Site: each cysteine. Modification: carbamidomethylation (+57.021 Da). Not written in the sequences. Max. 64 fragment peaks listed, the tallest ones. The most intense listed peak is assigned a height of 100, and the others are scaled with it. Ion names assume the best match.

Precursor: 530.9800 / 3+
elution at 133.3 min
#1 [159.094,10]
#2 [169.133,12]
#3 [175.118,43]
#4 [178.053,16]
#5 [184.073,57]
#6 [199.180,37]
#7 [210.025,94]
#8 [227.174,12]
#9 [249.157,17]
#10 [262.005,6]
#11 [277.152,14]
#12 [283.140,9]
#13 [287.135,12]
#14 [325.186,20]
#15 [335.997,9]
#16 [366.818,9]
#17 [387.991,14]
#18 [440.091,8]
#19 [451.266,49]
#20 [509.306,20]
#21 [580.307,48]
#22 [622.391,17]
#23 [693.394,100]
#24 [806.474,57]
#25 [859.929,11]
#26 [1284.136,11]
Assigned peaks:
- 175.118: y1
- 451.266: y3
- 580.307: y4
- 693.394: y5
- 806.474: y6
- 227.174: b2
- 509.306: b5
- 622.391: b6
- 199.180: a2
- 249.157: int(IY-CO)
- 277.152: int(IY)
- 283.140: int(APN)
- 325.186: int(PNI)
Assignment: LLAPNIYILEYLR
Conf.: very high
Chemical formula: C77H123N17O19
Matched intensity: 62%
Bonds covered: 8 of 12
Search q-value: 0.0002
Order taken from the database: A3-N5, Y11-L12

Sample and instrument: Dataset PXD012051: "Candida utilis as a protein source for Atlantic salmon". The specimen is from Salmo salar. The sample: material: blood plasma. The digesting enzyme was trypsin. MS used: Q Exactive.